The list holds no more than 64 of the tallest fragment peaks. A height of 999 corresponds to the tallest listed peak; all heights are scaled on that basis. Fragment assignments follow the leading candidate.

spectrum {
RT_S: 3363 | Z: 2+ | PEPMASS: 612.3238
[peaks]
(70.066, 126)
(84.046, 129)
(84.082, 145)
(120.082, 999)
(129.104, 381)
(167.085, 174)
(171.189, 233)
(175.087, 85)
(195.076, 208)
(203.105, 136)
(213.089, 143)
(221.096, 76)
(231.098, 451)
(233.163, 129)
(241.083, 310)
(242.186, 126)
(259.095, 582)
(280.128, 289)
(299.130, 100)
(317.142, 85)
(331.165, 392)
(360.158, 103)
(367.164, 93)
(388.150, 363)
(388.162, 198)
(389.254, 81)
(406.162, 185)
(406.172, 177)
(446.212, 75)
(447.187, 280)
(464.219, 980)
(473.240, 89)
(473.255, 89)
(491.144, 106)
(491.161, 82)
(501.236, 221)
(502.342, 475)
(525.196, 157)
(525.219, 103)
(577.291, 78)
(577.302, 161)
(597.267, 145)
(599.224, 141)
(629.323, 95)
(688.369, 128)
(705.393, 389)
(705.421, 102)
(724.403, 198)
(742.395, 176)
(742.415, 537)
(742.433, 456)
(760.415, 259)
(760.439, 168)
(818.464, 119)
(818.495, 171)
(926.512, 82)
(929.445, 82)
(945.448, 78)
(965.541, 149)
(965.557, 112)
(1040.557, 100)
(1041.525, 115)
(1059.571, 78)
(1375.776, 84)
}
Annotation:
280.13	y(2) +NF
367.16	y(3) +S
464.22	y(4) +P
577.30	y(5) +I
705.39	y(6) +K
818.46	y(7) +L
965.54	y(8) +F
259.10	b(2) +EE
406.16	b(3) +F
760.42	b(6) +LKI
446.21	y(4)-H2O
447.19	y(4)-NH3
688.37	y(6)-NH3
241.08	b(2)-H2O
388.15	b(3)-H2O
501.24	b(4)-H2O
629.32	b(5)-H2O
742.42	b(6)-H2O
926.51	b(8)-H2O
1040.56	b(9)-H2O
1041.53	b(9)-NH3
231.10	a(2)
242.19	int LK
389.25	int FLK
502.34	int FLKI
70.07	imm(P)
84.05	imm(E-H2O)
84.08	imm(K-NH3)
120.08	imm(F)
Proposed sequence: EEFLKIPSNF
ID confidence: confident
Modifications: none | Calculated monoisotopic mass: 1222.6234 Da | Precursor mass error: +7.9 ppm | Share of listed intensity explained: 60% | Cleavages seen: 7 of 9 | Taxon: Homo sapiens | Precursor neutral mass: 1222.633 Da

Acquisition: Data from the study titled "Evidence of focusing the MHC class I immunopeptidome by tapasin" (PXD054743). Sample organism: Homo sapiens. Conditions of this sample: strain: LCL 721.220; material: B-lymphoblast cell line; genotype: HLA-B*44:02 with tapasin; extract: MHC class I immunoaffinity purified peptides, acid eluted; fraction: 7. The peptides went into the measurement without being digested by a protease. Data were collected on TripleTOF 5600.